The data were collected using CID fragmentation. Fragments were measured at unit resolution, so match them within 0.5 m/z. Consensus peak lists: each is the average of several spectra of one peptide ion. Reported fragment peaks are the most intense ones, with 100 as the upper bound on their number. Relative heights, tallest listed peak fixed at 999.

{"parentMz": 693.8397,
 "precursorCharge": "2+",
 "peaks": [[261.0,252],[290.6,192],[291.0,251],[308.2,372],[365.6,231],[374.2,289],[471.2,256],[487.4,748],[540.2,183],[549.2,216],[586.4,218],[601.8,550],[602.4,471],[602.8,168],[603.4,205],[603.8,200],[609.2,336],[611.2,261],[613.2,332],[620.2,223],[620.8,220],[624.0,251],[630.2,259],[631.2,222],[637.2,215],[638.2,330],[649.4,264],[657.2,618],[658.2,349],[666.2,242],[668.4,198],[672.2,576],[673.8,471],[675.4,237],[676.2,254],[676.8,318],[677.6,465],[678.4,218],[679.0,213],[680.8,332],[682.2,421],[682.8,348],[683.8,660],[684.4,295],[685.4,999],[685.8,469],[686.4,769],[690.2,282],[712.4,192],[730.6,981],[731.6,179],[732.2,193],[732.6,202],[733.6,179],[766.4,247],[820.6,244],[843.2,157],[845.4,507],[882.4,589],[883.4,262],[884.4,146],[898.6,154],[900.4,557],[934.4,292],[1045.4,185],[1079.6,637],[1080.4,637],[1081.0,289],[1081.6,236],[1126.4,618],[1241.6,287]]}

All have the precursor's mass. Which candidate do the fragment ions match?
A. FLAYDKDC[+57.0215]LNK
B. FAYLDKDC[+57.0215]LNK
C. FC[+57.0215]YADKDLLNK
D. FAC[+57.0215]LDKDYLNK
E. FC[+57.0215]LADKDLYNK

Option C: FC[+57.0215]YADKDLLNK.

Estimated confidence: firm, 99%
Matched peaks: 730.6 y_6, 487.4 y_4, 1079.6 y_9, 657.2 b_5, 1126.4 b_9, 882.4 b_7-H2O, 900.4 b_7, 845.4 y_7, 602.4 y_5, 308.2 b_2, 658.2 b_5 13C, 374.2 y_3, 471.2 b_3, 261.0 y_2, 620.8 b_10^2 or y_10^2, 712.4 y_6-H2O, 731.6 y_6 13C, 898.6 y_8-H2O